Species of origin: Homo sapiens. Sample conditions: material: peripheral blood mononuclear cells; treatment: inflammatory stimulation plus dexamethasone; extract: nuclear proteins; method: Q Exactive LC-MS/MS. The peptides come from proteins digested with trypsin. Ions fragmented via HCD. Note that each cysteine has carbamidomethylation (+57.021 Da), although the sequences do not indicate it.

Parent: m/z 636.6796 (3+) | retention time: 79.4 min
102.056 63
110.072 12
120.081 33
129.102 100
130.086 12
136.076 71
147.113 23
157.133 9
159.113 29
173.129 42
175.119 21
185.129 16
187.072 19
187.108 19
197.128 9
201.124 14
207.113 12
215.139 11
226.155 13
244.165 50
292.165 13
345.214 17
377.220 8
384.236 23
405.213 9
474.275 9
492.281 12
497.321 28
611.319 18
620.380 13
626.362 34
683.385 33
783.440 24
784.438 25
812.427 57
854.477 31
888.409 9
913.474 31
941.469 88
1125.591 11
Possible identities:
#1 RQVLEGEEIAYKFTPK (prob. 0.99)
Mods: none | Formula: C87H138N22O26 | Calculated mass: 1907.0153 Da | Error: +0.9 ppm | Source protein: Lamin-B2 (LMNB2, Q03252) | Residues: 505-520 | Observed mass: 1907.017 Da | Stretches of unproven order: R1-V3
What each peak is:
102.056 immonium E
120.081 immonium F
129.102 y1-H2O
130.086 y1-NH3
136.076 immonium Y
147.113 y1
157.133 internal IA-CO
185.129 internal IA
187.072 internal EG
226.155 y2-H2O
244.165 y2
292.165 internal YK
345.214 y3
377.220 internal KFT
384.236 b3
474.275 y4-H2O
492.281 y4
497.321 b4
620.380 y5
626.362 b5
683.385 b6
783.440 y6
812.427 b7
854.477 y7
913.474 a8
941.469 b8
1125.591 b10